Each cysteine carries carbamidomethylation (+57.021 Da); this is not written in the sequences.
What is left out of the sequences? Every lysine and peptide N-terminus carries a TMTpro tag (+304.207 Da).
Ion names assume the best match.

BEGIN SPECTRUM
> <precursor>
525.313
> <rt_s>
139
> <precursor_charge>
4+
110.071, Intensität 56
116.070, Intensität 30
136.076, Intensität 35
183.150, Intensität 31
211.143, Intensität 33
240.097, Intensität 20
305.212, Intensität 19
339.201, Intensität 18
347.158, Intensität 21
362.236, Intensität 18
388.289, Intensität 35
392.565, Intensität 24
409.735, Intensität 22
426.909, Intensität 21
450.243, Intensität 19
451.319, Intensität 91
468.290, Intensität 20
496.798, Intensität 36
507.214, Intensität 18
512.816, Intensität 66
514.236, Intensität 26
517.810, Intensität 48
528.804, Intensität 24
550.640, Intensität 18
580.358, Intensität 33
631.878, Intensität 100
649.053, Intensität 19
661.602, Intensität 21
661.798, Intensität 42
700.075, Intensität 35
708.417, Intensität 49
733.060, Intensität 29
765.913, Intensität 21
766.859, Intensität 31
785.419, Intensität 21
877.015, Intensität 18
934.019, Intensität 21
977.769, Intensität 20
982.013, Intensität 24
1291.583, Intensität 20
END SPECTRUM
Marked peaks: {"y1": 451.319, "y2": 580.358, "y3": 708.417, "b6^2+": 631.878, "y4-18^2+": 409.735, "b4-18^2+": 517.810, "int. PLQ": 339.201, "cleaved tag": 305.212}
Candidates, best first:
* EEGKPLQQEK 0.90
Modified residues: only the fixed ones
Chemical formula: C74[13C]21H159N17[15N]6O28
Monoisotopic mass: 2097.2252 Da
Bonds covered: 4 of 9
Protein match: Neurofilament medium polypeptide (NEFM, P07197)
Order taken from the database: E1-L6

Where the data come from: The sample was obtained from Homo sapiens. Sample details: run type: fraction series; material: spinal cord tissue; extract: high-pH reversed-phase peptide fraction; fraction: 86. Protease for the digest: trypsin. Fragment spectra were generated by HCD and measured on Orbitrap Astral.